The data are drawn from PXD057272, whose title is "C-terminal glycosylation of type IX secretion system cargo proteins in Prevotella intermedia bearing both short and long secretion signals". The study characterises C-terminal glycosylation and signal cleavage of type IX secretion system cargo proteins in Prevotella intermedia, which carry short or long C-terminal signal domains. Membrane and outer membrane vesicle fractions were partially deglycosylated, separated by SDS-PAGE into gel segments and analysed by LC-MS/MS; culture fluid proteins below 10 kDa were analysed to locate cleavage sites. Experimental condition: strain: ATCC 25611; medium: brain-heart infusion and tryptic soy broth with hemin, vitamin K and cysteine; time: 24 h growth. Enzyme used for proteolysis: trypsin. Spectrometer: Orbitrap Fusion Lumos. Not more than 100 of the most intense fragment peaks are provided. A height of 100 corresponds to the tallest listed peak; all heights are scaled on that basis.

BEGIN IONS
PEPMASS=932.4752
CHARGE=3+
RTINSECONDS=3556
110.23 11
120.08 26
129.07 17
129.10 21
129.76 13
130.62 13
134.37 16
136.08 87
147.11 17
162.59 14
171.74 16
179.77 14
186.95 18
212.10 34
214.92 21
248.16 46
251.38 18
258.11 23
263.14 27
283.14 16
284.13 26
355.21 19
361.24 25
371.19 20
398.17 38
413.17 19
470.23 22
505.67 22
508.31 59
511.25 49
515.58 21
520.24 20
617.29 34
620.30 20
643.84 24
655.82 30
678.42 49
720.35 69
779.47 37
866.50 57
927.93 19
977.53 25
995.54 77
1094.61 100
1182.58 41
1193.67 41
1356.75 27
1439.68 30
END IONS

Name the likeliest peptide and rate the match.
NPADLKWDEIGAEYVVESTGLFLTK
Est. probability: 99%

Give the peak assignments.
- 1094.61: y10
- 136.08: Y immonium
- 995.54: y9
- 720.35: b13(2+)
- 508.31: y4
- 866.50: y8
- 511.25: b5
- 678.42: y6
- 248.16: y2
- 1193.67: y11
- 1182.58: b10
- 398.17: b4
- 779.47: y7
- 212.10: b2
- 655.82: b12(2+)
- 1439.68: b13
- 1356.75: y12
- 263.14: internal YV
- 284.13: internal PAD
- 120.08: F immonium
- 977.53: y9-H2O
- 361.24: y3
- 258.11: internal GAE
- 129.10: y1-H2O
- 371.19: internal EIGA
- 620.30: b11(2+)
- 129.07: internal GA
- 147.11: y1
- 283.14: b3

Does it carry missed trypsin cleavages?
1 skipped, after K6.

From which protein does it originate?
Glyceraldehyde-3-phosphate dehydrogenase (gap, A0A0S3UIF6), residues 83 to 107 (other genes whose proteins hold it: 1).